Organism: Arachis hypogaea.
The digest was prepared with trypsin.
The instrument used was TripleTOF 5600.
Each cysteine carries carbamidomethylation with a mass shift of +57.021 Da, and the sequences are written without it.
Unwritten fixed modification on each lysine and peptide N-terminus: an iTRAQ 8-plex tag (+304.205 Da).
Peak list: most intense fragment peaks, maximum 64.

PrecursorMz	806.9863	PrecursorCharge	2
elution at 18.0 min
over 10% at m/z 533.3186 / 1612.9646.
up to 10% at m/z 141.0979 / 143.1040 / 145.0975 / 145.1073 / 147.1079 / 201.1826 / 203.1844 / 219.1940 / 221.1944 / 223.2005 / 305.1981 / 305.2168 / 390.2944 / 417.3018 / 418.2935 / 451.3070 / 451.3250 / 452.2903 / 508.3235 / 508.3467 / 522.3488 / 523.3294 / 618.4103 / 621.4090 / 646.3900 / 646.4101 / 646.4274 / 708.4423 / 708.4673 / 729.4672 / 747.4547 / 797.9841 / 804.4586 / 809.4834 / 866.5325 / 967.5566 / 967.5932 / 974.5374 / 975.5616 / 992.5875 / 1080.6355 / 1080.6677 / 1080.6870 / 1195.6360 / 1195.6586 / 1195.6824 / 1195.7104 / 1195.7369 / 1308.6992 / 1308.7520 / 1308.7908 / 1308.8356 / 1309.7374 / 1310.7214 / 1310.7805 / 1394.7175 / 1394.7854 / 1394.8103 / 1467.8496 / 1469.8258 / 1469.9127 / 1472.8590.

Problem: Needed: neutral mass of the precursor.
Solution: Taking the proton mass 1.00728 off the m/z and then multiplying by 2 gives 1611.958 Da.

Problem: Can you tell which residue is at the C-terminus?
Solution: K, that is, lysine.

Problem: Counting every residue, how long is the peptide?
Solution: Length: 10 residues.

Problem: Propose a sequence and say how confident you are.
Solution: {"IDITGTSIGK": "high, 99%"}

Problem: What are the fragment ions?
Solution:
390.2944,a1
418.2935,b1
451.3250,y1
508.3467,y2
533.3186,b2
618.4103,a3
646.4101,b3
708.4673,y4
747.4547,b4
797.9841,precursor-H2O 2+
866.5325,y6
967.5566,y7
974.5374,b7-H2O
1080.6677,y8
1195.6824,y9

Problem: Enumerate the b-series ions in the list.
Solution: b1, b2, b3 and b4.

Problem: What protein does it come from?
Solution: glycine--tRNA ligase (Ahy_B01g051710, A0A445AMK7), residues 428 to 437; it is shared, with other genes numbering 1.

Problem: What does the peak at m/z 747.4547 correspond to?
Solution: m/z 747.4547 is b4: the first 4 residues (IDIT), charge 1+.

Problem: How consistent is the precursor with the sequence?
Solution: Compared with the calculated m/z (806.9901), the error amounts to -4.7 ppm.